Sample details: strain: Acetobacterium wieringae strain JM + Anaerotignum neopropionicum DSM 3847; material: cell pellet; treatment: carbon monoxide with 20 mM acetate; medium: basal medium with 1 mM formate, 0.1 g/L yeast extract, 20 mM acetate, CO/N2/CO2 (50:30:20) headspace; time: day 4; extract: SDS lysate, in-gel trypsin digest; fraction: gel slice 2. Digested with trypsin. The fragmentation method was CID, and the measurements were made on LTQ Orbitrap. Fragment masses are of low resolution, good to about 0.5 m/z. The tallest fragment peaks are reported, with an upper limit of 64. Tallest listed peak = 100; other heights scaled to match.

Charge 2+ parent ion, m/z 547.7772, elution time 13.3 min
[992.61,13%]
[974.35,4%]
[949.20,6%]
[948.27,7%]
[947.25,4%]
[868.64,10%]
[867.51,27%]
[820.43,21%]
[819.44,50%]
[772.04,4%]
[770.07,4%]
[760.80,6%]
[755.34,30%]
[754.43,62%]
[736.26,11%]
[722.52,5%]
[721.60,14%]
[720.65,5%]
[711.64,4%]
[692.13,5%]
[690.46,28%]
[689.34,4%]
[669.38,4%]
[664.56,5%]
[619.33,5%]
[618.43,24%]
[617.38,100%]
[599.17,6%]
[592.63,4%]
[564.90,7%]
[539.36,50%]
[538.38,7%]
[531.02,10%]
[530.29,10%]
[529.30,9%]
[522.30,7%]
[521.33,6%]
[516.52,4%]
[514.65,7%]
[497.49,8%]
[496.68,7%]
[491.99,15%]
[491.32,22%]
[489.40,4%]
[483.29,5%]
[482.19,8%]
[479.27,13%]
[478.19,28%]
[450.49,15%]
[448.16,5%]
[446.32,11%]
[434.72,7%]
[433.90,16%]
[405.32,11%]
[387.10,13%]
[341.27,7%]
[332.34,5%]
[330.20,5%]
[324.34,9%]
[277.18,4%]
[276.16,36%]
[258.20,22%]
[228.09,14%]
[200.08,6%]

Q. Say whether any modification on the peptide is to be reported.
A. No reportable modification.

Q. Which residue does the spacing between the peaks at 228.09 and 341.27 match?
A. Spacing 113.18 -> leucine or isoleucine (L/I), residue mass 113.08.

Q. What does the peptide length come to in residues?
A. Length: 9 residues.

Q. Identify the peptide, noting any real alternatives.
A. INLHPDEEK
How sure: confident

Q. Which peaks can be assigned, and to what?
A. y5 at 617.38; y6 at 754.43; b7 at 819.44; y2 at 276.16; y6 13C at 755.34; b6 at 690.46; y7 at 867.51; y5 13C at 618.43; y2-H2O at 258.20; y8++ at 491.32; b7 13C at 820.43; b2 at 228.09; y3 at 405.32; y7 13C at 868.64; b3-NH3 at 324.34; b3 at 341.27